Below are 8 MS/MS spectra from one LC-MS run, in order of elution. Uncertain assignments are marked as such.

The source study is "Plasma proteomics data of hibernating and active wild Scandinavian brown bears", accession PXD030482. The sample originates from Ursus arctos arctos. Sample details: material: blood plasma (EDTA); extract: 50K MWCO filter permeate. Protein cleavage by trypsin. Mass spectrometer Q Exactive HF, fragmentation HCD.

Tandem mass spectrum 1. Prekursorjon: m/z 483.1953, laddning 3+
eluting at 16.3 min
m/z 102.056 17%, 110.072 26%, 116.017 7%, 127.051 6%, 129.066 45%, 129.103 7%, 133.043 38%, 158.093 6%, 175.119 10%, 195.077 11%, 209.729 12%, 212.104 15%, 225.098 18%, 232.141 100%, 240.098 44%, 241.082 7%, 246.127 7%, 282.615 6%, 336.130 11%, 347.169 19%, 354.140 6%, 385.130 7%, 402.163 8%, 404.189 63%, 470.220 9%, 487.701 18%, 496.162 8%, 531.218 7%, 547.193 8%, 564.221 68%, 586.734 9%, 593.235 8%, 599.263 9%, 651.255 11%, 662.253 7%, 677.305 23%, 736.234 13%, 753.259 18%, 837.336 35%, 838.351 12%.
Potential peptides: no confident match

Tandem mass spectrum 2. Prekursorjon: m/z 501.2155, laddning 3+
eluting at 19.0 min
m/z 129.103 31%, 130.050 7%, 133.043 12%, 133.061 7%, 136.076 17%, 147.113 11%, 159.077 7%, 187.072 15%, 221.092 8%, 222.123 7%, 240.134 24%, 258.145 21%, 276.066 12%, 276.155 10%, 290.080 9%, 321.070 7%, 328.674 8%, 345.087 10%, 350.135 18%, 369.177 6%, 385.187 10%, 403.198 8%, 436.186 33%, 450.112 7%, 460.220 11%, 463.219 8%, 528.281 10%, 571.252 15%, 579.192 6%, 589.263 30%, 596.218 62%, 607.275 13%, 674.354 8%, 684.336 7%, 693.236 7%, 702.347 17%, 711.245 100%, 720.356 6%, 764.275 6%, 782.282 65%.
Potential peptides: {"EKYGELADC[+57.0215]C[+57.0215]EK": 0.99}
Elemental formula: C61H96N16O24S2
Precursor mass error: +1.5 ppm
Assignments:
  129.103 y1-H2O
  133.043 immonium C(cam)
  136.076 immonium Y
  147.113 y1
  159.077 internal GE-CO
  187.072 internal GE
  221.092 internal YG
  240.134 b2-H2O
  258.145 b2
  276.066 internal DC[+57.0215]
  276.155 y2
  290.080 internal C[+57.0215]E
  321.070 internal C[+57.0215]C[+57.0215]
  350.135 internal YGE
  403.198 b3-H2O
  436.186 y3
  450.112 internal C[+57.0215]C[+57.0215]E
  460.220 b4-H2O
  463.219 internal YGEL
  579.192 y4-NH3
  589.263 b5-H2O
  596.218 y4
  607.275 b5
  693.236 y5-H2O
  702.347 b6-H2O
  711.245 y5
  720.356 b6
  764.275 y6-H2O
  782.282 y6

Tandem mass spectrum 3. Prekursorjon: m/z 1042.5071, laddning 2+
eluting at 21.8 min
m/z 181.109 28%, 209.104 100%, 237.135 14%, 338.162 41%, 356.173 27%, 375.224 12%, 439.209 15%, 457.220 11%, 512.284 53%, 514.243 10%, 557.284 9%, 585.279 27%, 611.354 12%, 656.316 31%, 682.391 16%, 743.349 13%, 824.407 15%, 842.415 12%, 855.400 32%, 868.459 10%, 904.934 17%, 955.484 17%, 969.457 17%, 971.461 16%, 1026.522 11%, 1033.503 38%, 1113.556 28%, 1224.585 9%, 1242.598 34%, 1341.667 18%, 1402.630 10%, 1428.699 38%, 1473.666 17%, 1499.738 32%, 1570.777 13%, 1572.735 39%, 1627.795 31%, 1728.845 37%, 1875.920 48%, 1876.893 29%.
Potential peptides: {"HAFTGAASVESASGEAVHVEK": 0.99}
Elemental formula: C89H138N26O32
Precursor mass error: +1.2 ppm
Assignments:
  181.109 a2
  209.104 b2
  237.135 internal VH
  338.162 b3-H2O
  356.173 b3
  375.224 y3
  439.209 b4-H2O
  457.220 b4
  512.284 y4
  514.243 b5
  557.284 y11++
  585.279 b6
  611.354 y5
  656.316 b7
  682.391 y6
  743.349 b8
  824.407 b9-H2O
  842.415 b9
  855.400 b18++
  868.459 y8
  904.934 b19++
  955.484 y9
  969.457 b20++
  971.461 b10
  1026.522 y10
  1033.503 parent-H2O++
  1113.556 y11
  1224.585 y12-H2O
  1242.598 y12
  1341.667 y13
  1402.630 b15
  1428.699 y14
  1473.666 b16
  1499.738 y15
  1570.777 y16
  1572.735 b17
  1627.795 y17
  1728.845 y18
  1875.920 y19

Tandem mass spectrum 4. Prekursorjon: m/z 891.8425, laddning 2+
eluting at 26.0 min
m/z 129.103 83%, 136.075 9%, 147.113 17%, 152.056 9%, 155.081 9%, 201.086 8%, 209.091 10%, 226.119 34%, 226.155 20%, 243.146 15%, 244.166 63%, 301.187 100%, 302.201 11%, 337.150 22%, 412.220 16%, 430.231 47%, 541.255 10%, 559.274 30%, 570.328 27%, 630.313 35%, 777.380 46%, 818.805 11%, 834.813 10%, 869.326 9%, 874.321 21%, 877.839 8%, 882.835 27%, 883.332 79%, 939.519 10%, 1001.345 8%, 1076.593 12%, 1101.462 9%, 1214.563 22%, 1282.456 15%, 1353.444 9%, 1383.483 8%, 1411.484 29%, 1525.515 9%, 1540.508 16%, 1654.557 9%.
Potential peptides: unknown

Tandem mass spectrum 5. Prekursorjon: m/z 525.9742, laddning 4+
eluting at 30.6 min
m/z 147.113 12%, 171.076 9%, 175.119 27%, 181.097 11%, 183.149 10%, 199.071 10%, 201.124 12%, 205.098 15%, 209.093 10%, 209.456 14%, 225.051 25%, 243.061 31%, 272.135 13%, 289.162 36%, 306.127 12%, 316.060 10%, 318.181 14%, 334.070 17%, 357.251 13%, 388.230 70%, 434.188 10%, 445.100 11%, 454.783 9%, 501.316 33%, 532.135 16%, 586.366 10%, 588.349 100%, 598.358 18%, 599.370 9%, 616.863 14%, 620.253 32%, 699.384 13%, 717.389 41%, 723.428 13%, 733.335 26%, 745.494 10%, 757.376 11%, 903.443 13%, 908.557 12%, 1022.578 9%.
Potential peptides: unidentified

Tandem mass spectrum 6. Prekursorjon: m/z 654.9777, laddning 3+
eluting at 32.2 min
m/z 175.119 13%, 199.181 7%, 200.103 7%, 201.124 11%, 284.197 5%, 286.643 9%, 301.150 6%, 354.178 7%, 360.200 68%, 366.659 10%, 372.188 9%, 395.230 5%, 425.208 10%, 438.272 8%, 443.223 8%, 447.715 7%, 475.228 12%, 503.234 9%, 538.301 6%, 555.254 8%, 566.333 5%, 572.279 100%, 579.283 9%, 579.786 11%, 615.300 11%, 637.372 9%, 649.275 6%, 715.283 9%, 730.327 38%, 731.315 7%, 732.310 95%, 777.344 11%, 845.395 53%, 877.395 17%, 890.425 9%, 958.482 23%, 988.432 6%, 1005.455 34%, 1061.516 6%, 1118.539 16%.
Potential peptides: {"NLKEEDFELLC[+57.0215]PDGQR": 0.90}
Elemental formula: C83H131N23O30S
Precursor mass error: -2.0 ppm
Assignments:
  175.119 y1
  286.643 y5++
  360.200 y3
  366.659 y6++
  475.228 y4
  503.234 b8++
  555.254 y5-NH3
  572.279 y5
  715.283 y6-NH3
  731.315 y12-NH3++
  732.310 y6
  845.395 y7
  958.482 y8
  988.432 b8-NH3
  1005.455 b8
  1118.539 b9

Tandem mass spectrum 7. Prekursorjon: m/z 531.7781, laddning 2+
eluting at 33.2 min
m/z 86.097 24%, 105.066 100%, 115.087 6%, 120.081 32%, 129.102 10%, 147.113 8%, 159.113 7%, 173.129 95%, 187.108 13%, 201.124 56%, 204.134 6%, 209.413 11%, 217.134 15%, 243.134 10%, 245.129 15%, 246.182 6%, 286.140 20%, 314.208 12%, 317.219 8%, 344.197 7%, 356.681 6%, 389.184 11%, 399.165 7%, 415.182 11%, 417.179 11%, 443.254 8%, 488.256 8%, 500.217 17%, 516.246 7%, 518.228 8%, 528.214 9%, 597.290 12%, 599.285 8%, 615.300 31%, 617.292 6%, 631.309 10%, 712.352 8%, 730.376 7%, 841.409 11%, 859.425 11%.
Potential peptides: {"[+42.0106]-M[+15.9949]IKAEDLGK": 0.35}
Assignments:
  86.097 immonium L/I
  129.102 y1-H2O
  147.113 y1
  187.108 y2-NH3
  204.134 y2
  317.219 y3
  615.300 y6-NH3
  631.309 b5
  841.409 b7-H2O
  859.425 b7

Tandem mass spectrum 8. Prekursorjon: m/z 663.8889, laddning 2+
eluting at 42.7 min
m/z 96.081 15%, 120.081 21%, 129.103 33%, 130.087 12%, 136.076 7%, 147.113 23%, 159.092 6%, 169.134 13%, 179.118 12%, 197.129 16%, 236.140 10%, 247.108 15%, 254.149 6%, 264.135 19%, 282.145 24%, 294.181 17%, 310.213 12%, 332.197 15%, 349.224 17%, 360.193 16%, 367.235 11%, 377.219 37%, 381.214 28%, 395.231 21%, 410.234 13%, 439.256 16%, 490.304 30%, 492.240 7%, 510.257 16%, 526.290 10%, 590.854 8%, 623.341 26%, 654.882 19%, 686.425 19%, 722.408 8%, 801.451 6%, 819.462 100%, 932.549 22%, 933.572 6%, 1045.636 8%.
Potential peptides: unassigned